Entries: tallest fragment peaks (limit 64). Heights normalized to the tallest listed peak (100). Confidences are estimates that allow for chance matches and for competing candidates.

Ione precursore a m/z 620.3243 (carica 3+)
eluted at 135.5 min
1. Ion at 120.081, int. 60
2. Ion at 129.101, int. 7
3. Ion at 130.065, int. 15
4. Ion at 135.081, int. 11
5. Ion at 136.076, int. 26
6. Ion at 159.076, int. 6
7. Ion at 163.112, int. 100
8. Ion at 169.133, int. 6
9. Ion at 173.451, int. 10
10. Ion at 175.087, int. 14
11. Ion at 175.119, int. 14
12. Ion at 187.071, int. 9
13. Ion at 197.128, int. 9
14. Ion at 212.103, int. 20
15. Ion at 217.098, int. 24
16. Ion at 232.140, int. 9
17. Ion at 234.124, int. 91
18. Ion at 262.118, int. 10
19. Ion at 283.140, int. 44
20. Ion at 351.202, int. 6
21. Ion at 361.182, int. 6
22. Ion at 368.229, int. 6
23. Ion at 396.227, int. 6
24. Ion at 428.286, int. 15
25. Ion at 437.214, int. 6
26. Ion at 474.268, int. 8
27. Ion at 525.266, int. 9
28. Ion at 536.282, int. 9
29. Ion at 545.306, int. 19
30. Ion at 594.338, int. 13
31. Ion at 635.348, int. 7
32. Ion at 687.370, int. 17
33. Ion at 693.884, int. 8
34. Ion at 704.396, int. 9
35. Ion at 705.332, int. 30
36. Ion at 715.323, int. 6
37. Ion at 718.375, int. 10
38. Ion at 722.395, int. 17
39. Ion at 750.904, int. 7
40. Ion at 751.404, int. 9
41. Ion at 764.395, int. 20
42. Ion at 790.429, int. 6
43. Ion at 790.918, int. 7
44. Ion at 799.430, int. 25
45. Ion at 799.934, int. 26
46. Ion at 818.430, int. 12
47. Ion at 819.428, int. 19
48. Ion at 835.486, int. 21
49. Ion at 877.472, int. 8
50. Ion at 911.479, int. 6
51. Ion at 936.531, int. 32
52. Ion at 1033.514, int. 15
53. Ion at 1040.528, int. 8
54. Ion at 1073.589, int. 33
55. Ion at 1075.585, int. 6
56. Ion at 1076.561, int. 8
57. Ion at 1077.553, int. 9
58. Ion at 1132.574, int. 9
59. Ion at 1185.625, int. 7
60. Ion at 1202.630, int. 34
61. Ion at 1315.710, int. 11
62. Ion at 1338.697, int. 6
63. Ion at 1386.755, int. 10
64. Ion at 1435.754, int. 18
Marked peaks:
* 428.29 = y4
* 704.40 = y6 +FE
* 819.43 = y7 +D
* 437.21 = b4
* 536.28 = b5 +V
* 635.35 = b6 +V
* 764.40 = b7 +E
* 877.47 = b8 +I
* 1040.53 = b9 +Y
* 129.10 = y1-H2O
* 687.37 = y6-NH3
* 1077.55 = y9-H2O
* 120.08 = immonium F
* 136.08 = immonium Y
Peptide call: DLAHVVEIYDFEPALK, probability 99%
PTMs: none
Formula: C87H131N19O26
Monoisotopic mass: 1857.9513 Da
Mass error: -0.1 ppm
Bonds covered: 8 of 15
Residues whose order the peaks leave open: D1-H4, F11-E12, P13-K16

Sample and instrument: The sample was prepared from Homo sapiens. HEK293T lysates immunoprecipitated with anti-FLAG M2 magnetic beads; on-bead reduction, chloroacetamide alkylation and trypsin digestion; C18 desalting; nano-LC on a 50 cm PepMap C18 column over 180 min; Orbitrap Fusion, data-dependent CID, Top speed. Protease used: trypsin. Spectra from Orbitrap Fusion, fragmentation method HCD.